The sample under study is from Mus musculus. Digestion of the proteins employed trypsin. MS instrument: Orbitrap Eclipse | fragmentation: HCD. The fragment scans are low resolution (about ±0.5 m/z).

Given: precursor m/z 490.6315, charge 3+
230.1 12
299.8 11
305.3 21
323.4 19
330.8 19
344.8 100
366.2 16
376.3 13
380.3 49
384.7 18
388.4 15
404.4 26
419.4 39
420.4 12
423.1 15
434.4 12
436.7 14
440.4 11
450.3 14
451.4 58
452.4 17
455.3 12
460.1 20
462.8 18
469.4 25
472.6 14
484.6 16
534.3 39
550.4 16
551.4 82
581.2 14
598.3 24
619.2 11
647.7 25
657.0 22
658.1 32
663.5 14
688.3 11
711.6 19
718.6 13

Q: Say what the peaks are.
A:
- y1 +K[+304.2071], 451.4
- y2 +M[+15.9949], 598.3
- y2++, 299.8
- y3 +L, 711.6
- y6++ +FHA, 534.3
- b1 +[+304.2071]-V, 404.4
- b2 +F, 551.4
- b3++ +H, 344.8
- b4++ +A, 380.3
- a1, 376.3
- y1 iso1, 452.4

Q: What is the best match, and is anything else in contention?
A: [+304.2071]-VFHALM[+15.9949]K[+304.2071] - 0.99

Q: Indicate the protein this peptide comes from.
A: Sacsin (Sacs, Q9JLC8), residues 3322 to 3328.

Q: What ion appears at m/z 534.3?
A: The ion y6++ gives the peak at m/z 534.3; it corresponds to the last 6 residues (FHALMK), charge 2+.

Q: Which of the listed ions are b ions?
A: b1, b2, b3 and b4.

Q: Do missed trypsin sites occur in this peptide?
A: No.